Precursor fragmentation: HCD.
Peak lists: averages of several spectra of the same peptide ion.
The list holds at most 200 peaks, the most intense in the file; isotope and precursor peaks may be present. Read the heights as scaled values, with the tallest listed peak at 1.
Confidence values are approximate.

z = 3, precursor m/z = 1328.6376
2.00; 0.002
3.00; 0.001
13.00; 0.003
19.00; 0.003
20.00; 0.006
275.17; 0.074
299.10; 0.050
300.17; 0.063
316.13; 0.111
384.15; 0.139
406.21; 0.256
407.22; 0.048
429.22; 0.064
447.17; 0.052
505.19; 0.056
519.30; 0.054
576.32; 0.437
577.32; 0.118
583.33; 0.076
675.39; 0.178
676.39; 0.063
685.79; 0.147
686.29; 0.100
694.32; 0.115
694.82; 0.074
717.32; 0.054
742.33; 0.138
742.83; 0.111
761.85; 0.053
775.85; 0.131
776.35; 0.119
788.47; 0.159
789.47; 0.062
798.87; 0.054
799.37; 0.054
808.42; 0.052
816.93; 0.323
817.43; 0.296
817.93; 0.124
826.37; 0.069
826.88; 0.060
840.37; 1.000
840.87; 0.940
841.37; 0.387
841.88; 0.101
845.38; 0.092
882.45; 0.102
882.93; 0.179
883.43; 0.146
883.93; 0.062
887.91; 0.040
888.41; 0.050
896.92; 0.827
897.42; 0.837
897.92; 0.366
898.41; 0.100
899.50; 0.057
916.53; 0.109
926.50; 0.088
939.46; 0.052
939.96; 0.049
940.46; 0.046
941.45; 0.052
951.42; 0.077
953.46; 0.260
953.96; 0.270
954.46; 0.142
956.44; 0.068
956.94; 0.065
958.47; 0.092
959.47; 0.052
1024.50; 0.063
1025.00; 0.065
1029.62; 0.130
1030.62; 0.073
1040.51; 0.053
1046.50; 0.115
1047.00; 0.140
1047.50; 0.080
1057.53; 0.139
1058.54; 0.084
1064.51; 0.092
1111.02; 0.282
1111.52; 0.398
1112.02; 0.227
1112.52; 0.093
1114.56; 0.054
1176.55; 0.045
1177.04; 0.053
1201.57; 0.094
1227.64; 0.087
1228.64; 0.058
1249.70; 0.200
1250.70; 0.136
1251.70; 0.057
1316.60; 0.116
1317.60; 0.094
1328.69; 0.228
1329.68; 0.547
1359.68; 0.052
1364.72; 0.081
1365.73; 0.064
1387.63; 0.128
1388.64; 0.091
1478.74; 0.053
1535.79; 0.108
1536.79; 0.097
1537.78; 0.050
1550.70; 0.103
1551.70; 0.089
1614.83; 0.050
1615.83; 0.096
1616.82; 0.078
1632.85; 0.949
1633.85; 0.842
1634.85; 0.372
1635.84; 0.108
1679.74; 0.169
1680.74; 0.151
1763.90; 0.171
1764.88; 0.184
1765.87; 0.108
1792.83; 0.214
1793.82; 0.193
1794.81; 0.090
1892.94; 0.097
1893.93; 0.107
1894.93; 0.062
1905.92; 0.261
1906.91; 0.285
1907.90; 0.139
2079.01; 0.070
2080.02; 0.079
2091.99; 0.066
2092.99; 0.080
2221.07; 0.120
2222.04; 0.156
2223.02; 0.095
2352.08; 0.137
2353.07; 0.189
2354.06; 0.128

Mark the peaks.
275.17 -> y2 | 406.21 -> y3 | 519.30 -> y4 | 576.32 -> y5 | 675.39 -> y6 | 788.47 -> y7 | 916.53 -> y8 | 1029.62 -> y9 | 1249.70 -> y11 | 1364.72 -> y12 | 1535.79 -> y14 | 1632.85 -> y15 | 816.93 -> y15++ | 1763.90 -> y16 | 882.45 -> y16++ | 1892.94 -> y17 | 2079.01 -> y18 | 951.42 -> b8 | 1064.51 -> b9 | 1201.57 -> b10 | 1316.60 -> b11 | 1387.63 -> b12 | 694.32 -> b12++ | 1550.70 -> b13 | 775.85 -> b13++ | 1679.74 -> b14 | 840.37 -> b14++ | 1792.83 -> b15 | 896.92 -> b15++ | 1905.92 -> b16 | 953.46 -> b16++ | 2091.99 -> b17 | 1046.50 -> b17++ | 1111.02 -> b18++ | 2352.08 -> b19 | 1176.55 -> b19++ | 899.50 -> y8-NH3 | 1614.83 -> y15-H2O | 1615.83 -> y15-NH3 | 808.42 -> y15-NH3++ | 887.91 -> b15-H2O++ | 300.17 -> internal LW | 316.13 -> internal WE | 384.15 -> internal PGND | 429.22 -> internal LWE | 447.17 -> internal WEM | 505.19 -> internal PDYE | 407.22 -> y3 M+1 | 577.32 -> y5 M+1 | 676.39 -> y6 M+1 | 694.82 -> b12++ M+1 | 776.35 -> b13++ M+1 | 789.47 -> y7 M+1 | 817.43 -> y15++ M+1 | 817.93 -> y15++ M+2 | 840.87 -> b14++ M+1 | 841.37 -> b14++ M+2 | 841.88 -> b14++ M+3 | 888.41 -> b15-H2O++ M+1 | 897.42 -> b15++ M+1 | 897.92 -> b15++ M+2 | 898.41 -> b15++ M+3 | 953.96 -> b16++ M+1 | 954.46 -> b16++ M+2 | 1030.62 -> y9 M+1 | 1047.00 -> b17++ M+1 | 1047.50 -> b17++ M+2 | 1111.52 -> b18++ M+1 | 1112.02 -> b18++ M+2 | 1112.52 -> b18++ M+3 | 1177.04 -> b19++ M+1 | 1250.70 -> y11 M+1 | 1251.70 -> y11 M+2 | 1317.60 -> b11 M+1 | 1365.73 -> y12 M+1 | 1388.64 -> b12 M+1 | 1536.79 -> y14 M+1 | 1537.78 -> y14 M+2 | 1551.70 -> b13 M+1 | 1616.82 -> y15-NH3 M+1 | 1633.85 -> y15 M+1 | 1634.85 -> y15 M+2 | 1635.84 -> y15 M+3 | 1680.74 -> b14 M+1 | 1764.88 -> y16 M+1 | 1765.87 -> y16 M+2 | 1793.82 -> b15 M+1 | 1794.81 -> b15 M+2 | 1893.93 -> y17 M+1 | 1894.93 -> y17 M+2 | 1906.91 -> b16 M+1 | 1907.90 -> b16 M+2 | 2080.02 -> y18 M+1 | 2092.99 -> b17 M+1 | 2353.07 -> b19 M+1 | 2354.06 -> b19 M+2

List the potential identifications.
{"Q[Gln->pyro-Glu]VVPDYEHLHDAYELLWEMPGNDGYLQLVGIMQK": "very high"}

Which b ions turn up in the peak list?
b8, b9, b10, b11, b12, b13, b14, b15, b16, b17, b18 and b19.

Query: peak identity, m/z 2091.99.
m/z 2091.99 corresponds to b17, i.e. the first 17 residues (QVVPDYEHLHDAYELLW), charge 1+.